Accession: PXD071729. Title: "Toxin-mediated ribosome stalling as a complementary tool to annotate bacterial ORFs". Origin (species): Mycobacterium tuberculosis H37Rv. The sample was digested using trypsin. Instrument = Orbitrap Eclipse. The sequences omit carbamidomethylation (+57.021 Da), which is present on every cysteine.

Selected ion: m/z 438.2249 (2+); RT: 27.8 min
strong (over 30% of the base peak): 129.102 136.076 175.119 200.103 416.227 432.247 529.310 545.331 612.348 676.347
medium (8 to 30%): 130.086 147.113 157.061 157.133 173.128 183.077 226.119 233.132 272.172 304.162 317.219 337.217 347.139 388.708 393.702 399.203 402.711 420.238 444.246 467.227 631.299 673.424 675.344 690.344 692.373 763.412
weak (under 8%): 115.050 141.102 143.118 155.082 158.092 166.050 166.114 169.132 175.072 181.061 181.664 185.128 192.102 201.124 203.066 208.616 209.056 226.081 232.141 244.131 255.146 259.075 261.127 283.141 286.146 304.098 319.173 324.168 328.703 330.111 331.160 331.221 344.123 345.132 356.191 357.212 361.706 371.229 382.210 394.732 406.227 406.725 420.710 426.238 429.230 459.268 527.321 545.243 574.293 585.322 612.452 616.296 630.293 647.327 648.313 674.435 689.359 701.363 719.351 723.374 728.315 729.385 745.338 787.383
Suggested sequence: AQM[Oxidation]LPSGR (confident)
Calculated monoisotopic mass: 874.4331 Da
Error: +2.5 ppm
Intensity explained: 38%
Bond coverage: 7 of 7
Protein match: Probable restriction system protein Mrr (mrr, I6Y9K2)
Protein positions: 44-51
Residues the ladder does not order: none
Fragment matches:
mz,ion
158.092,y1-NH3
175.119,y1
183.077,b2-NH3
200.103,b2
208.616,y4 2+
232.141,y2
283.141,b3-CH4SO
319.173,y3
330.111,b3-NH3
347.139,b3
393.702,y7-H2O 2+
399.203,y4-NH3
402.711,y7 2+
406.227,p-CH4SO 2+
416.227,y4
529.310,y5
612.348,y6-CH4SO
676.347,y6
787.383,y7-NH3